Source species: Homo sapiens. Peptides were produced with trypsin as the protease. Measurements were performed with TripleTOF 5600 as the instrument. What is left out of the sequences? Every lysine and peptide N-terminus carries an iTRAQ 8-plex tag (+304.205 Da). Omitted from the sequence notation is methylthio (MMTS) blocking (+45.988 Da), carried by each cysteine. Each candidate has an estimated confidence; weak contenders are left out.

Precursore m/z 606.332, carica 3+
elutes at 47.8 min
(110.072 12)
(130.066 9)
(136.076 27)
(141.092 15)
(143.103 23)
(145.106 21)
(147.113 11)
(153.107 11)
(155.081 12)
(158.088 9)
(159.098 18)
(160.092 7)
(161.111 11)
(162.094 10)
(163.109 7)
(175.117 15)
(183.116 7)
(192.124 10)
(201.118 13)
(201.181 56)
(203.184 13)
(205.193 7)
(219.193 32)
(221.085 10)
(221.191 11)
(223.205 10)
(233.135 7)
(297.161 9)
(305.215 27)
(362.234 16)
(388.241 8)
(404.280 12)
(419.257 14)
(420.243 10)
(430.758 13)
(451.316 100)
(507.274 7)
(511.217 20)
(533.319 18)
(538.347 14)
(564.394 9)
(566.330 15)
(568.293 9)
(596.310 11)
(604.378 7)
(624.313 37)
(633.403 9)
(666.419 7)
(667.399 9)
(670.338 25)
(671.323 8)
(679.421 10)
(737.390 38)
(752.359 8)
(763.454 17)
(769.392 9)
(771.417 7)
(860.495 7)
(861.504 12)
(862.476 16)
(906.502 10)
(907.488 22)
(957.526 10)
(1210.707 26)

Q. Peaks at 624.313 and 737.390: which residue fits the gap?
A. The step is 113.077; leucine or isoleucine (L/I) has residue mass 113.084 and matches it.

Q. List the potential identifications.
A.
1) GCLLYGPPGTGK	0.99

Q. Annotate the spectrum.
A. y1 (451.316) | b4 (737.390) | b3 (624.313) | imm Y (136.076) | y5 (763.454) | b1 (362.234) | y6²⁺ (430.758) | a3 (596.310) | y4 (666.419)

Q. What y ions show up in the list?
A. y1, y4, y5 and y6.

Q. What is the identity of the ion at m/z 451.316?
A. m/z 451.316 is identified as y1, representing the last residue (K), charge 1+.